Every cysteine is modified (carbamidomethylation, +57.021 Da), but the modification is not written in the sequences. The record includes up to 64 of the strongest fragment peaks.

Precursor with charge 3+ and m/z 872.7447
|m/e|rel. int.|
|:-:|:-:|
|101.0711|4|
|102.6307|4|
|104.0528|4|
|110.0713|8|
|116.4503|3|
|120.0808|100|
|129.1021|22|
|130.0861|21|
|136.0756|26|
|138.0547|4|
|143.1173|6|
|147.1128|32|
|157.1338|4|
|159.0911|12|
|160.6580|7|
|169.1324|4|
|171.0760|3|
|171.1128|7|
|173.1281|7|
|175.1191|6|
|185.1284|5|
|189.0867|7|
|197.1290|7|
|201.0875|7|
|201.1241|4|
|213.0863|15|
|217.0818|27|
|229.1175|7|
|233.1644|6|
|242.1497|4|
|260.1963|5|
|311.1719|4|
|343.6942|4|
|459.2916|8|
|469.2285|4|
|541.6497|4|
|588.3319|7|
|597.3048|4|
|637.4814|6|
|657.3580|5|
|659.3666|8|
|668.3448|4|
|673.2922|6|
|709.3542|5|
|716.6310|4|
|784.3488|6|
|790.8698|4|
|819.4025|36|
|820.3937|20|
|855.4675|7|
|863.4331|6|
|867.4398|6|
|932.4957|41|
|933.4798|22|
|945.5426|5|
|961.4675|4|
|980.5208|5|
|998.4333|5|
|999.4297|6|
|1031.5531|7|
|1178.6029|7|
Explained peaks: imm. F at 120.0808, y8 at 932.4957, y7 at 819.4025, y1 at 147.1128, b2 at 217.0818, y1-H2O at 129.1021, y1-NH3 at 130.0861, internal-DP at 213.0863, y4 at 459.2916, y6 at 659.3666, a2 at 189.0867, y9 at 1031.5531, internal-DL at 229.1175, internal-AE at 201.0875, y5 at 588.3319, internal-AL at 185.1284, y2 at 260.1963, internal-AL-CO at 157.1338, internal-DL-CO at 201.1241, imm. Q at 101.0711
Hits:
1) SEFDPSESFSPDLFVLCAEQALK (90%)
Modified residues: only the fixed ones
Calculated mass: 2615.2101 Da
Share of listed intensity explained: 57%
Bonds covered: 9 of 22
Protein's organism: Homo sapiens
Residues the ladder does not order: S1-E2, F3-F14, Q20-A21

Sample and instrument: Source organism: Homo sapiens. Sample conditions: material: ejaculated spermatozoa. Digestion protease: trypsin. Ion dissociation was performed by HCD.